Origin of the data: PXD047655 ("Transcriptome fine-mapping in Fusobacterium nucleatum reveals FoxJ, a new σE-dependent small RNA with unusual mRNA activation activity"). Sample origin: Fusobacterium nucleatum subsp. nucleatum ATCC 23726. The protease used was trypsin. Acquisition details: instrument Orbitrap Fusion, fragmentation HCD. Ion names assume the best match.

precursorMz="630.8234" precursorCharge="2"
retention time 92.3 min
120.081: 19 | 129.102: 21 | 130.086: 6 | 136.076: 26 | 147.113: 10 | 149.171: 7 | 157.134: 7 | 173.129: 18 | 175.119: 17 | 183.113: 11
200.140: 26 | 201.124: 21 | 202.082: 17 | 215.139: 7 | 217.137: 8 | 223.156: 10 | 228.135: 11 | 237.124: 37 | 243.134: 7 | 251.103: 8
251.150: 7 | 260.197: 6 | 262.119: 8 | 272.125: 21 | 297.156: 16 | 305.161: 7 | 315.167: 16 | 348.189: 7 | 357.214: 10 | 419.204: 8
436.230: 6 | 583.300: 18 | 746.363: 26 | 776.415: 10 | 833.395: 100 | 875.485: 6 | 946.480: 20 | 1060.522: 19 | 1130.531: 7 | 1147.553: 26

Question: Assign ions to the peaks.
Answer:
- y1 +R, 175.12
- y3 +NF, 436.23
- y4 +F, 583.30
- y5 +Y, 746.36
- y6 +S, 833.40
- y7 +I, 946.48
- y8 +N, 1060.52
- y9 +S, 1147.55
- b2 +IS, 201.12
- b3 +N, 315.17
- y2-17, 305.16
- y3-17, 419.20
- y9-17, 1130.53
- b2-18, 183.11
- b3-18, 297.16
- a2, 173.13
- internal-NI-28, 200.14
- internal-SN, 202.08
- internal-NI, 228.14
- internal-SY, 251.10
- internal-FN, 262.12
- immonium F, 120.08
- immonium Y, 136.08

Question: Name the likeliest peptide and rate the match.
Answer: ISNISYFNFR (confidence 0.99)

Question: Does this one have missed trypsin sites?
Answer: The peptide contains none.

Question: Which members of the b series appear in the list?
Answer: b2 and b3.